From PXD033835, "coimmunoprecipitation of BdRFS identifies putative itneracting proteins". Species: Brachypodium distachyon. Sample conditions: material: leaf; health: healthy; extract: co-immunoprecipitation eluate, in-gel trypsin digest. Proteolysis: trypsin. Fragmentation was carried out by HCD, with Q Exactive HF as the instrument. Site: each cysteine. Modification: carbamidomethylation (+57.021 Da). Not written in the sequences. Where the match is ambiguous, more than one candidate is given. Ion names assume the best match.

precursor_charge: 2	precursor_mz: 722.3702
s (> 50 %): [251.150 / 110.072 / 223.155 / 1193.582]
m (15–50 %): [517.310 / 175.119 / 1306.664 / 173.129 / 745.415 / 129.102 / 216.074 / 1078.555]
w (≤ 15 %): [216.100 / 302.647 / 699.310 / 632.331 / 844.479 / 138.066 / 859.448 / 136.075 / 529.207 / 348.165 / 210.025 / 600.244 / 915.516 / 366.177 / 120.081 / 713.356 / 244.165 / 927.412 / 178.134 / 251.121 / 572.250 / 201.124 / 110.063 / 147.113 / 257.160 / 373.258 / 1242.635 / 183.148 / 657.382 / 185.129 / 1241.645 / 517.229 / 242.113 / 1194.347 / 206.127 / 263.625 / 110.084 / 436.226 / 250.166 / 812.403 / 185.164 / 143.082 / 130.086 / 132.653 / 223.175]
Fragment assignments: y1 +R at 175.119 | y3 +VV at 373.258 | y5 +GS at 517.310 | y6 +D at 632.331 | y7 +L at 745.415 | y8 +V at 844.479 | y9 +A at 915.516 | y10 +M[Dioxidation] at 1078.555 | y11 +D at 1193.582 | y12 +L at 1306.664 | b2 +HL at 251.150 | b3 +D at 366.177 | b4 +M[Dioxidation] at 529.207 | b5 +A at 600.244 | b6 +V at 699.310 | b7 +L at 812.403 | b8 +D at 927.412 | y2-NH3 at 257.160 | b3-H2O at 348.165 | a2 at 223.155 | a5 at 572.250 | p-H2O^2 at 713.356 | imm H at 110.072
Sequence: HLDM[Dioxidation]AVLDGSVVR (prob. 90%)
Mods: dioxidation on M4
Calculated monoisotopic mass: 1442.7188 Da
Matched intensity: 73%
From protein: Uncharacterized protein (LOC100827723, I1IQE0)
Neutral mass: 1442.726 Da
Residues the ladder does not order: G9-S10